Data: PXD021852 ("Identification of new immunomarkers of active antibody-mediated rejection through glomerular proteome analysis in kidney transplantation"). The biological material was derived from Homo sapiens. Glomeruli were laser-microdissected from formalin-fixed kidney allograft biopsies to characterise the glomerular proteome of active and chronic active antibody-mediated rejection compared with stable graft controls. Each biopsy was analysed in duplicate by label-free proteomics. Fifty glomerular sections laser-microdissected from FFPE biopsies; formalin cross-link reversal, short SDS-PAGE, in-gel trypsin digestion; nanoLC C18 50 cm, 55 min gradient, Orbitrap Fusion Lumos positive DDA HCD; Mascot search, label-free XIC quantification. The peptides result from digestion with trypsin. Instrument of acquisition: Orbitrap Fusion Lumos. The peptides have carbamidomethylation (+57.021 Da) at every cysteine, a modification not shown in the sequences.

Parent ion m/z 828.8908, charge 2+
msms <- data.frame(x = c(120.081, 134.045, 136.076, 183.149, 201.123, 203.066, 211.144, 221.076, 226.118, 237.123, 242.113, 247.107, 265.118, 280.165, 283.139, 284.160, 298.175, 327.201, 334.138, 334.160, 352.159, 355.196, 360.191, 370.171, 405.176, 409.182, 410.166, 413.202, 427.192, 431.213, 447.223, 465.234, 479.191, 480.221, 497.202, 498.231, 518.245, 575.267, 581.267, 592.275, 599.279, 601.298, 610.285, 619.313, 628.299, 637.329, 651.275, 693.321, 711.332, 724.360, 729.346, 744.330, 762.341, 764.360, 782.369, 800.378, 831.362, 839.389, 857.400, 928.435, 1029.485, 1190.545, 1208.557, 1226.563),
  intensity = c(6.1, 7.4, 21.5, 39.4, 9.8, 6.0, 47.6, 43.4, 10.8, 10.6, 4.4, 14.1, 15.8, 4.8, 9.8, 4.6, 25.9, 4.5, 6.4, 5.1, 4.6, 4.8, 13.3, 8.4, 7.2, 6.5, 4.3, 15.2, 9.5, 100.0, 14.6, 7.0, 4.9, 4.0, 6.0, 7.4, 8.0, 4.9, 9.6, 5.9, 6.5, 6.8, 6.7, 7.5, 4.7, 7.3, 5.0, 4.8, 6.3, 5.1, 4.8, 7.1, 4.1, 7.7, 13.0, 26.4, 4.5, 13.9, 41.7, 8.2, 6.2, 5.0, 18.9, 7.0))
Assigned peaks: 134.05 = y1 +D; 221.08 = y2 +S; 334.16 = y3 +L; 431.21 = y4 +P; 518.25 = y5 +S; 575.27 = y6 +G; 928.44 = y10; 1029.49 = y11 +T; 265.12 = b2 +YT; 465.23 = b4 +LS; 628.30 = b5 +Y; 729.35 = b6 +T; 800.38 = b7 +A; 857.40 = b8 +G; 1226.56 = b12; 203.07 = y2-H2O; 413.20 = y4-H2O; 247.11 = b2-H2O; 360.19 = b3-H2O; 447.22 = b4-H2O; 610.29 = b5-H2O; 711.33 = b6-H2O; 782.37 = b7-H2O; 839.39 = b8-H2O; 1208.56 = b12-H2O; 237.12 = a2; 183.15 = internal-PL-CO; 201.12 = internal-LS; 211.14 = internal-PL; 226.12 = internal-PQ; 242.11 = internal-GSP; 280.17 = internal-SPL-H2O; 283.14 = internal-GPQ; 298.18 = internal-SPL; 355.20 = internal-GSPL; 370.17 = internal-PQGS; 136.08 = Imm-Y
Rank 1: YTLSYTAGPQGSPLSD
Estimated probability: 99%
Share of listed intensity explained: 79%
Backbone bonds with an ion: 12 of 15
Source protein: Basement membrane-specific heparan sulfate proteoglycan core protein (HSPG2, P98160)
Organism: Homo sapiens
Measured neutral mass: 1655.767 Da
Order not shown by the fragments: Y1-T2, L3-S4, P9-Q10